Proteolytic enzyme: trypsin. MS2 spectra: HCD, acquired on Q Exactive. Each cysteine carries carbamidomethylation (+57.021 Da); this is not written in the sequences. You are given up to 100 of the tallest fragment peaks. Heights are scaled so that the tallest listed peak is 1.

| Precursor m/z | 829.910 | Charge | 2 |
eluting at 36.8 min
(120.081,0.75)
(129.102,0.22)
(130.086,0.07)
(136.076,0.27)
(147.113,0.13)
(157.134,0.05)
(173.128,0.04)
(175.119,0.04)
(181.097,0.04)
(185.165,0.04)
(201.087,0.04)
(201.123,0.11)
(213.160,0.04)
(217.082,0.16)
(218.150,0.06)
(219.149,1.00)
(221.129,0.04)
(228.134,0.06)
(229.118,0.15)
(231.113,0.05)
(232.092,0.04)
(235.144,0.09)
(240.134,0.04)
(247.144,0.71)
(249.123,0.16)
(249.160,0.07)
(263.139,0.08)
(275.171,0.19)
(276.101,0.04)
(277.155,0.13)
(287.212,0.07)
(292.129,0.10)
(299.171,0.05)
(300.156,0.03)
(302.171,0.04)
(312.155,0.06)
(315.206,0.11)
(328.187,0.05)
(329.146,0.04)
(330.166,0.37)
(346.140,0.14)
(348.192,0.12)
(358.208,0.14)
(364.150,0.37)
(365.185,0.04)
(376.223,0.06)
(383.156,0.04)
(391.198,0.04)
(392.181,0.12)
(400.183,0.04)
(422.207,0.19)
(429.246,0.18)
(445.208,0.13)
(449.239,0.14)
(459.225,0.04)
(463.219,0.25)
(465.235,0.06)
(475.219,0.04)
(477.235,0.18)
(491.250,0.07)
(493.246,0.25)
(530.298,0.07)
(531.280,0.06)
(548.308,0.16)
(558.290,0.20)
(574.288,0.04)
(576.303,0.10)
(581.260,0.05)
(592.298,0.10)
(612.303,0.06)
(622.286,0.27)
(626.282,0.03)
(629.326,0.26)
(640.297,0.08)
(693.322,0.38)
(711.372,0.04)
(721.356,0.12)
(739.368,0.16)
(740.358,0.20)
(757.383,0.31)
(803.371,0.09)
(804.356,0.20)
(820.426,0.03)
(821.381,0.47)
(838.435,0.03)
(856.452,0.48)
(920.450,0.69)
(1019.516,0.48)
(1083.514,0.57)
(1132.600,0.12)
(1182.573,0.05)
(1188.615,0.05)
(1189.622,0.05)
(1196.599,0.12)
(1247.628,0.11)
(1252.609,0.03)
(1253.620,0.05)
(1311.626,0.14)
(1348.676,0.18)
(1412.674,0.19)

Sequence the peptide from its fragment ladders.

Since the precursor at m/z 829.910 has charge 2+, its neutral mass is 1657.805 Da.

y fragments, read from the C-terminus, starting with one water and one proton (19.018):
y1 147.113: +128.095 = K
y2 218.150: +71.037 = A
y3 275.171: +57.021 = G
y4 422.207: +147.036 = M(+15.99)
y5 493.246: +71.039 = A
y6 622.286: +129.040 = E
y7 693.322: +71.036 = A
y8 821.381: +128.059 = Q
y9 920.450: +99.069 = V
y10 1083.514: +163.064 = Y
y11 1196.599: +113.085 = L/I
y12 1311.626: +115.027 = D
y13 1412.674: +101.048 = T
MH+ - last y ion: 246.14 = a mass that would fit F + V

The b ions, taken from the N-terminus, build up from a proton (1.007):
b2 247.144: +246.137 = a mass that would fit F + V
b3 348.192: +101.048 = T
b4 463.219: +115.027 = D
b5 576.303: +113.084 = L/I
b6 739.368: +163.065 = Y
b7 838.435: +99.067 = V

What the steps support is [246.137]TDLYVQAEAM(+15.99)GAK; they leave the rest open. L is written for L/I.

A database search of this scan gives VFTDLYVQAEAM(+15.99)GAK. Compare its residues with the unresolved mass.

VF weighs 246.137, for the gap of 246.137.
Calculated mass 1657.802 Da; observed 1657.805 Da.

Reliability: 0.99
Ion assignments: 219.149 a2 | 120.081 imm(F) | 247.144 b2 | 920.450 y9 | 1083.514 y10 | 856.452 y9-CH4SO | 1019.516 b9-H2O | 821.381 y8 | 693.322 y7 | 364.150 internal FTD | 330.166 internal TDL | 757.383 y8-CH4SO | 136.076 imm(Y) | 622.286 y6 | 629.326 y7-CH4SO | 493.246 y5 | 463.219 b4 | 129.102 y1-H2O | 804.356 y8-NH3 | 558.290 b5-H2O | 422.207 y4 | 1412.674 y13 | 275.171 y3 | 1348.676 y13-CH4SO | 477.235 internal FTDL | 429.246 y5-CH4SO | 249.123 internal FT | 739.368 b6 | 548.308 a5 | 217.082 internal TD | 229.118 internal DL | 358.208 y4-CH4SO | 346.140 internal FTD-H2O | 1311.626 y12 | 147.113 y1 | 445.208 b4-H2O | 277.155 internal LY | 721.356 b6-H2O | 392.181 internal DLY | 1196.599 y11 | 1132.600 y11-CH4SO | 348.192 b3 | 1247.628 y12-CH4SO | 201.123 y2-NH3 | 576.303 b5 | 803.371 y8-H2O | 235.144 internal YV-CO | 263.139 internal YV | 130.086 y1-NH3 | 491.250 internal DLYV | 249.160 internal LY-CO | 376.223 internal LYV | 228.134 internal VQ | 218.150 y2 | 312.155 internal TDL-H2O | 299.171 internal VQA | 231.113 internal FT-H2O | 329.146 internal QAE | 711.372 a6 | 201.087 internal AE | 221.129 internal FT-CO | 391.198 internal YVQ | 400.183 internal QAEA | 276.101 internal AM(+15.99)G | 838.435 b7 | 820.426 b7-H2O